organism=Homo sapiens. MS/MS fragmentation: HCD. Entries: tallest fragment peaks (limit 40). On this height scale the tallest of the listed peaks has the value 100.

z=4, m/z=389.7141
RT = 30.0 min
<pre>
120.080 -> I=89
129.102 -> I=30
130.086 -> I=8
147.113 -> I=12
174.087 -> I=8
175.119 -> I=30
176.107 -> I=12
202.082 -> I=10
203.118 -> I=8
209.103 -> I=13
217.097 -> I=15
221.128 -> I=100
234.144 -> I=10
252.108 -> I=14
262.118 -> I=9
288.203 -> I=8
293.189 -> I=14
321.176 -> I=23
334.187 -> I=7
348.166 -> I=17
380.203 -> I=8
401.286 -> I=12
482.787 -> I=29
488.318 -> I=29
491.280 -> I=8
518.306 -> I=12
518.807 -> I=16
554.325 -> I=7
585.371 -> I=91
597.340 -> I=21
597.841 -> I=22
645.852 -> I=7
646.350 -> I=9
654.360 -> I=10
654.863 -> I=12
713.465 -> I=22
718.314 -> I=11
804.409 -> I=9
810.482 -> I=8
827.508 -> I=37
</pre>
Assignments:
  175.119 y1 +R
  288.203 y2 +I
  401.286 y3 +L
  488.318 y4 +S
  585.371 y5 +P
  293.189 y5^2+
  713.465 y6 +K
  827.508 y7 +N
  482.787 y8^2+ +H
  518.306 y9^2+ +A
  597.340 y11^2+ +SA
  654.360 y12^2+ +N
  810.482 y7-17
  645.852 y12-17^2+
  221.128 a2
  174.087 internal NS-28
  202.082 internal NS
  209.103 internal AH
  252.108 internal HN
  262.118 internal FN
  380.203 internal HNK
  120.080 F immonium
  597.841 y11^2+ isotope
  646.350 y12-17^2+ isotope
  654.863 y12^2+ isotope
First choice: TFNSAAHNKPSLIR (prob. 0.99)
Matched intensity: 76%; Taxon: Homo sapiens